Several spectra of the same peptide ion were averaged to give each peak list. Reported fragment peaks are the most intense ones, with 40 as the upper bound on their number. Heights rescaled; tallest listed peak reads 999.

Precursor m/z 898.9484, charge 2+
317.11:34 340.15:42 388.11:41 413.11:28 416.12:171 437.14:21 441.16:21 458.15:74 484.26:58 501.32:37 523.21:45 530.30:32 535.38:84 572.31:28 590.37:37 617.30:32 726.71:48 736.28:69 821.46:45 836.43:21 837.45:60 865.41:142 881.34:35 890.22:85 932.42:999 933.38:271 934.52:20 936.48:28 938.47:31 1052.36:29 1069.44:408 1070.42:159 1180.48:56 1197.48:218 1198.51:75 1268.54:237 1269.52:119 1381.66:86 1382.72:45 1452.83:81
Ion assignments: 523.21 [y4]; 736.28 [y6 +VN]; 932.42 [y8 +PV]; 1069.44 [y9 +H]; 535.38 [y9++]; 1197.48 [y10 +Q]; 1268.54 [y11 +A]; 1381.66 [y12 +L]; 1452.83 [y13 +A]; 416.12 [b5]; 865.41 [b9]; 1052.36 [y9-NH3]; 1180.48 [y10-NH3]; 590.37 [y10-H2O++]; 388.11 [a5]; 501.32 [a6]; 572.31 [a7]; 837.45 [a9]; 890.22 [parent-H2O++]; 933.38 [y8 isotope]; 1070.42 [y9 isotope]; 1198.51 [y10 isotope]; 1269.52 [y11 isotope]; 1382.72 [y12 isotope]
Top hit: AAAMALAQHPVVNSTC[+57.0215]R
ID confidence: 99%
PTMs: carbamidomethylation on C16 | Chemical formula: C74H125N25O23S2 | Order not shown by the fragments: A1-M4, P10-V11, V12-N13, S14-R17

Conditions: The sample comes from Zea mays. The data were collected using HCD fragmentation. The fragment scans are low resolution (about ±0.5 m/z).